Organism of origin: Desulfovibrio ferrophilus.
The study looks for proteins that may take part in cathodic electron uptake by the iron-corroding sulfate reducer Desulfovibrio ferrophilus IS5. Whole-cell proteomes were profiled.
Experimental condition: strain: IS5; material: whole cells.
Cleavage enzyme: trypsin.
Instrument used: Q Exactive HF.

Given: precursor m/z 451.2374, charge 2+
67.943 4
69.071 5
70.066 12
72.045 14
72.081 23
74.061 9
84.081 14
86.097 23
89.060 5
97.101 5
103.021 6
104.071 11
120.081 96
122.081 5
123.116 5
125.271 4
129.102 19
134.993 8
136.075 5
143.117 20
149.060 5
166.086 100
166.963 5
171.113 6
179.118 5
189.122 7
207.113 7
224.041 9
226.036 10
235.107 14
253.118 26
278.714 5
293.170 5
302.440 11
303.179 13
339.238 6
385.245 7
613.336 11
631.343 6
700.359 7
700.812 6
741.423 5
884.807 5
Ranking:
  AVTLTYSF, probable
Formula: C43H64N8O13
Calculated monoisotopic mass: 900.4593 Da
Backbone bonds with an ion: 4 of 7
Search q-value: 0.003
From protein: Porin (DFE_1517, A0A2Z6AYH9)
Position in protein: 433-440
Neutral mass: 900.460 Da
Ions assigned: y1 = 166.086 | y2 = 253.118 | b2 = 171.113 | b4 = 385.245 | y2-H2O = 235.107 | b6-H2O = 631.343 | a2 = 143.117 | imm. V = 72.081 | imm. T = 74.061 | imm. L/I = 86.097 | imm. F = 120.081 | imm. Y = 136.075